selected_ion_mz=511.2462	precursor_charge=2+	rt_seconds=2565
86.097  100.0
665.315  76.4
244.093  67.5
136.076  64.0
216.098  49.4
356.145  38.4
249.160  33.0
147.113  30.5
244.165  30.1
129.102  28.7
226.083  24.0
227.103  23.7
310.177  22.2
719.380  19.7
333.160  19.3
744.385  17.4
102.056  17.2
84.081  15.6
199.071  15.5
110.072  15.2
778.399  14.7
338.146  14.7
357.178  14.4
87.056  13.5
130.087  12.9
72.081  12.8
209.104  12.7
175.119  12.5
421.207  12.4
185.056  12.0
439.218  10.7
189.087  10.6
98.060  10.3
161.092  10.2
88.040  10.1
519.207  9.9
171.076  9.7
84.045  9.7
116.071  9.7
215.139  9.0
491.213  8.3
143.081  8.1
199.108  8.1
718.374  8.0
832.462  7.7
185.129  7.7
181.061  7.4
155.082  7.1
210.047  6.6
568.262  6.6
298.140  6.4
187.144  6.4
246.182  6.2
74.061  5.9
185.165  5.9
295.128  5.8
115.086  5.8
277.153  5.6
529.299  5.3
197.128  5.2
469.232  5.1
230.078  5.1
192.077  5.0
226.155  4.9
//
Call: NEIPEEYK, near certain
Theoretical neutral mass: 1020.4764 Da; Error: +1.4 ppm; Share of listed intensity explained: 63%; Bond coverage: 6 of 7; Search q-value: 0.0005; Organism: Caenorhabditis elegans; Observed mass: 1020.478 Da; Order not fixed by the main ion series: N1-E2
What each peak is:
y1: 147.113
y2: 310.177
y3: 439.218
y4: 568.262
y5: 665.315
y5(2+): 333.160
y6: 778.399
b2: 244.093
b3: 357.178
y1-18: 129.102
y1-17: 130.087
y3-18: 421.207
b2-18: 226.083
a1: 87.056
a2: 216.098
int PE-28: 199.108
int PE: 227.103
int PEE: 356.145
int EIPE: 469.232
int PEEY: 519.207
immonium E-18: 84.045
immonium K-17: 84.081
immonium L/I: 86.097
immonium E: 102.056
immonium Y: 136.076

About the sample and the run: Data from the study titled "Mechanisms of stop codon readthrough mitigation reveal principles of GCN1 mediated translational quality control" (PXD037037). Species in the dataset: Caenorhabditis elegans and Homo sapiens. Protease: trypsin. Which instrument and fragmentation? Q Exactive HF and HCD.